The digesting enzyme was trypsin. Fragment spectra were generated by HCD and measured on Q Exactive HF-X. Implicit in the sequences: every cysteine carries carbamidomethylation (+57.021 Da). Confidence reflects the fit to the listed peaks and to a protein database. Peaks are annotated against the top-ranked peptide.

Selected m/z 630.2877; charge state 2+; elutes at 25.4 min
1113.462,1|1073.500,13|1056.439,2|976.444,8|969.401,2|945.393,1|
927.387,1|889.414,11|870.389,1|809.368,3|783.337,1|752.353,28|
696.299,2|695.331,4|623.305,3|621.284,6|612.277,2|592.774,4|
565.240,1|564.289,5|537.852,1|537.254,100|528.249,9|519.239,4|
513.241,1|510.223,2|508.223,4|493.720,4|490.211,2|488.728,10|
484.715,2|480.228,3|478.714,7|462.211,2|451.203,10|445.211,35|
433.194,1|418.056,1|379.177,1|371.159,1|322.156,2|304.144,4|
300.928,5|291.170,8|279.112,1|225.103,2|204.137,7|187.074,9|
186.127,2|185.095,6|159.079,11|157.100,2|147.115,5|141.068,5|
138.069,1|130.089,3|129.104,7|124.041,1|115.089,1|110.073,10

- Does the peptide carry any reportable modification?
  No.

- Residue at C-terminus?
  K = lysine.

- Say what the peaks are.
  147.115 y1 | 204.137 y2 | 291.170 y3 | 451.203 y4 | 564.289 y5 | 695.331 y6 | 752.353 y7 | 889.414 y8 | 445.211 y8++ | 976.444 y9 | 488.728 y9++ | 1073.500 y10 | 537.254 y10++ | 187.074 b2 | 371.159 b4 | 508.223 b5 | 565.240 b6 | 809.368 b8 | 969.401 b9 | 1056.439 b10 | 1113.462 b11 | 129.104 y1-H2O | 130.089 y1-NH3 | 186.127 y2-H2O | 433.194 y4-H2O | 528.249 y10-H2O++ | 592.774 y11-H2O++ | 490.211 b5-H2O | 159.079 a2 | 480.228 a5 | 621.284 parent-H2O++ | 157.100 int(PS-CO) | 185.095 int(PS) | 225.103 int(SH) | 304.144 int(PSH-H2O) | 322.156 int(PSH) | 379.177 int(PSHG) | 510.223 int(PSHGM) | 623.305 int(PSHGMI) | 110.073 imm(H)

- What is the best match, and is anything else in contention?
  GEPSHGMICSGK (99%)